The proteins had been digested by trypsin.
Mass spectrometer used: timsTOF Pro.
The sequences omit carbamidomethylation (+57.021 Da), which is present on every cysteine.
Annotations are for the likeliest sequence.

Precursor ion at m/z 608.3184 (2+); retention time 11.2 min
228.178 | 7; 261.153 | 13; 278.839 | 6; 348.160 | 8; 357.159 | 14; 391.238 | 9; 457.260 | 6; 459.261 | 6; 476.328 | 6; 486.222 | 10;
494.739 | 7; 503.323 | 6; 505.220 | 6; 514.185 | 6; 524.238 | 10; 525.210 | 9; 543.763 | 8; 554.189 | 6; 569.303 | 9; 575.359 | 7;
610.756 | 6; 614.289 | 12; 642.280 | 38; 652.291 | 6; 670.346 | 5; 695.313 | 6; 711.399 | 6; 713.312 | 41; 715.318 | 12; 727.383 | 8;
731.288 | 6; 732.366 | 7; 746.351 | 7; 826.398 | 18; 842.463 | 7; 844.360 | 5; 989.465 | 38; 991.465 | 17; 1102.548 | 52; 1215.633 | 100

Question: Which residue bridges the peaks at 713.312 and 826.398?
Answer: gap=113.086; residue=leucine or isoleucine (L/I); residue mass=113.084

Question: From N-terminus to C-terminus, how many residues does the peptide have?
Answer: 10 residues long.

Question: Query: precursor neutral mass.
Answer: Applying (m/z − 1.00728) × 2 yields 1214.622 Da.

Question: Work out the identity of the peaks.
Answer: y2 +NK at 261.153, y4 +ED at 505.220, y5 +H at 642.280, y6 +A at 713.312, y6 2+ at 357.159, y7 +L at 826.398, y8 +Y at 989.465, y9 +I at 1102.548, b4 at 503.323, b6 +AH at 711.399, y6-H2O at 695.313, y6-H2O 2+ at 348.160, y8-H2O 2+ at 486.222, precursor at 1215.633

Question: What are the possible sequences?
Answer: IIYLAHEDNK - confident, 99%

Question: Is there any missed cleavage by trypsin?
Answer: No, none.

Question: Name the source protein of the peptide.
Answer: Probable proteasome subunit alpha type-7 (PRE10, P21242), residues 199 to 208.

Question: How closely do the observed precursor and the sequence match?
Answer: We calculate m/z 608.3220, so the error is -6.0 ppm.

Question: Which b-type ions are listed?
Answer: b4 and b6.